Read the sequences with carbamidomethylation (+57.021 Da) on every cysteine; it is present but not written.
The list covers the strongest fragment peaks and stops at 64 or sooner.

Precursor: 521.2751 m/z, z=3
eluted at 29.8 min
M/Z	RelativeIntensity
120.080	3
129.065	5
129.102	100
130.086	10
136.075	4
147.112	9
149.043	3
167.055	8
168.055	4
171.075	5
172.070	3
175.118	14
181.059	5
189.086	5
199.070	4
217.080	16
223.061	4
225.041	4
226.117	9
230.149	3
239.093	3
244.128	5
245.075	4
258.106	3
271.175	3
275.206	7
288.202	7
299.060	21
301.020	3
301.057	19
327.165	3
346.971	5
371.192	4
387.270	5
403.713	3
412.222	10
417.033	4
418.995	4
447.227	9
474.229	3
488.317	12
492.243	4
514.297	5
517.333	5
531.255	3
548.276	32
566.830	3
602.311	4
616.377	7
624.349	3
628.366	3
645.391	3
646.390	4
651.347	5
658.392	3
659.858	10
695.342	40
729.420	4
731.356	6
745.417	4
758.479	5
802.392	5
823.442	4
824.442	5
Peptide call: TKGNLTSDEQTVLR
Posterior probability: 0.90
Next best: -
Calculated mass: 1560.8107 Da
Bonds covered: 8 of 13
From protein: DUF1844 domain-containing protein (NITMOv2_1111, A0A0K2GAC3)
Residues: 101-114
Species: Nitrospira moscoviensis
Ion assignments: 175.118 = y1, 230.149 = b2, 271.175 = y2-NH3, 288.202 = y2, 387.270 = y3, 488.317 = y4, 514.297 = b5, 616.377 = y5, 745.417 = y6
Likely co-fragmented peptide: KTGVSEEALQEIKK/3 at m/z 520.62, with 147.112 = y1, 275.206 = y2, 517.333 = y4, 602.311 = b6, 645.391 = y5, 731.356 = b7, 802.392 = b8

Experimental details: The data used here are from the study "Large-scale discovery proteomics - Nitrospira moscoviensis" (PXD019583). This one is from Nitrospira moscoviensis. Conditions of this sample: run type: fraction series; strain: M-1; genome: NZ_CP011801.1; material: cells; medium: NOB mineral salts medium with nitrite; setting: membrane bioreactor, steady state; extract: soluble protein fraction, high pH reversed-phase fractionated; fraction: high pH fraction 8. Cleaved with trypsin. Instrument: Q Exactive.